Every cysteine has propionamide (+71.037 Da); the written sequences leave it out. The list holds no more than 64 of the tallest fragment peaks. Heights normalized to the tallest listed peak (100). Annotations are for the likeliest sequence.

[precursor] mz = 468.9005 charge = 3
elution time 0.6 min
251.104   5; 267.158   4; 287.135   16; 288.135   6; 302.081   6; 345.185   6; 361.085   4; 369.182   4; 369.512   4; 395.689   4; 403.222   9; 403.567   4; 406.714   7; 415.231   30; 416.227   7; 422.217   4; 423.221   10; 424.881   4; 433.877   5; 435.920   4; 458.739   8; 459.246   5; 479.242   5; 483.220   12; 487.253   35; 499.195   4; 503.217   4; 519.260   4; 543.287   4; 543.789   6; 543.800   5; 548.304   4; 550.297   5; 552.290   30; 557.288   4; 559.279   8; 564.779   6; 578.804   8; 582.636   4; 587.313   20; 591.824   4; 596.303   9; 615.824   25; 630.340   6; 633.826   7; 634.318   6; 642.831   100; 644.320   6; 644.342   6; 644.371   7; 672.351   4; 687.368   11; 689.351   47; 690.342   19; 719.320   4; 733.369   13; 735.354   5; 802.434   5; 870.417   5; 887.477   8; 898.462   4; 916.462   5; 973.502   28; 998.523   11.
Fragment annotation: 287.135 [y4]; 415.231 [y5 +K]; 552.290 [y6 +H]; 689.351 [y7 +H]; 802.434 [y8 +I]; 458.739 [y9++ +N]; 973.502 [y10 +G]; 487.253 [y10++]; 543.789 [y11++ +L]; 587.313 [y12++ +S]; 615.824 [y13++ +G]; 578.804 [y12-NH3++]; 403.222 [internal-HHK]; 422.217 [internal-GNIH]
Call: CGSLGNIHHKPGGG
Chance of being right: 0.99
PTMs: only the fixed ones | Chemical formula: C58H93N21O18S | Error: +4.9 ppm | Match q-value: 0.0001 | Protein's organism: Homo sapiens

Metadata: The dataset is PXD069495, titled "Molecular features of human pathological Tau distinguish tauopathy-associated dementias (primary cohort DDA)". The sample was sourced from Homo sapiens. Sample details: material: cerebral cortex; clinical group: Alzheimer disease; extract: sarkosyl-insoluble fraction. The proteins had been digested by trypsin. Instrument for these spectra: timsTOF Pro.